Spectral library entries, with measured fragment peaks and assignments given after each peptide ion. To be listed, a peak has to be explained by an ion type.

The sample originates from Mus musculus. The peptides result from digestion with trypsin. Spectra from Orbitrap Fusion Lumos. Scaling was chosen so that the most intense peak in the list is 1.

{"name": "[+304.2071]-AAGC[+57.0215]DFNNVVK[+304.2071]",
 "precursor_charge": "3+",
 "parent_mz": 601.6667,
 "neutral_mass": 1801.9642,
 "mass_to_charge": [120.081,229.094,305.217,376.253,447.288,451.321,504.309,550.391,664.343,779.369,926.447],
 "rel": [1.000,0.072,0.184,0.361,0.366,0.663,0.260,0.641,0.152,0.816,0.130],
 "ann": ["imm F","NN internal","whole tag","b1","b2","y1","b3","y2","b4","b5","b6"]}
Reliability: almost certain, 99%

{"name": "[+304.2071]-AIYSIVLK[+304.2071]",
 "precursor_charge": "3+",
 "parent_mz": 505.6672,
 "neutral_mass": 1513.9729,
 "mass_to_charge": [136.076,305.217,348.259,376.253,451.321,461.343,489.338,564.408,624.408,652.401,663.476,711.439,721.424,739.434,834.506,852.515],
 "rel": [0.365,0.193,0.068,0.377,1.000,0.089,0.528,0.545,0.058,0.382,0.119,0.074,0.628,0.621,0.092,0.106],
 "ann": ["imm Y","whole tag","a1","b1","y1","a2","b2","y2","a3","b3","y3","a4","b4-H2O","b4","b5-H2O","b5"]}
Reliability: almost certain, 99%

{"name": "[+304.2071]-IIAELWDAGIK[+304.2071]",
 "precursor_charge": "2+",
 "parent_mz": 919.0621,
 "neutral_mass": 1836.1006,
 "mass_to_charge": [305.215,390.305,418.300,451.322,531.385,564.411,602.423,621.430,692.466,703.474,731.467,807.496,844.546,993.570,1145.652,1216.711],
 "rel": [0.463,0.395,1.000,0.601,0.528,0.095,0.353,0.309,0.479,0.163,0.651,0.231,0.499,0.228,0.318,0.092],
 "ann": ["whole tag","a1","b1","y1","b2","y2","b3","y3","y4","a4","b4","y5","b5","y6","b7","b8"]}
Reliability: almost certain, 99%